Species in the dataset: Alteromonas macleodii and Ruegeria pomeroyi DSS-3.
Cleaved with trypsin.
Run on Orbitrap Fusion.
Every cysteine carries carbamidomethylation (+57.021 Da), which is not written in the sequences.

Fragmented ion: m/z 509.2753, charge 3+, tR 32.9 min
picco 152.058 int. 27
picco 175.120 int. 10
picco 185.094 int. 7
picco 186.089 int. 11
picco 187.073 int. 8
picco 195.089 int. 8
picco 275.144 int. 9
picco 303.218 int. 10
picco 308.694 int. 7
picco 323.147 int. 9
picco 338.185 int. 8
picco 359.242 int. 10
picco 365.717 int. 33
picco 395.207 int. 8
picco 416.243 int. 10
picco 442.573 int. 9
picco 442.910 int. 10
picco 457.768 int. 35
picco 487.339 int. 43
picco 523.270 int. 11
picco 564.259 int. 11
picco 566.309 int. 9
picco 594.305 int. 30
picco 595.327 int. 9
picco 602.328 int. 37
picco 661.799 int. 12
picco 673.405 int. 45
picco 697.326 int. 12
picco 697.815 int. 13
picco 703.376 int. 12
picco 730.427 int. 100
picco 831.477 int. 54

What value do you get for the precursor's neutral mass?
Using (m/z − 1.00728) × 3, the mass is 1524.804 Da.

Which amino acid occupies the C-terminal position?
Lysine [K].

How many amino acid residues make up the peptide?
It contains 15 residues.

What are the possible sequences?
LSHGQATTGGEALRK
Estimated confidence: 99%

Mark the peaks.
- 186.089: internal GQ
- 187.073: internal GE
- 195.089: internal HG
- 303.218: y2
- 308.694: y5++
- 323.147: internal HGQ
- 338.185: b3
- 365.717: y7++
- 395.207: b4
- 416.243: y8++
- 442.573: y13+++
- 442.910: y13+++ iso1
- 487.339: y4
- 523.270: b5
- 566.309: y11++
- 594.305: b6
- 673.405: y6
- 730.427: y7
- 831.477: y8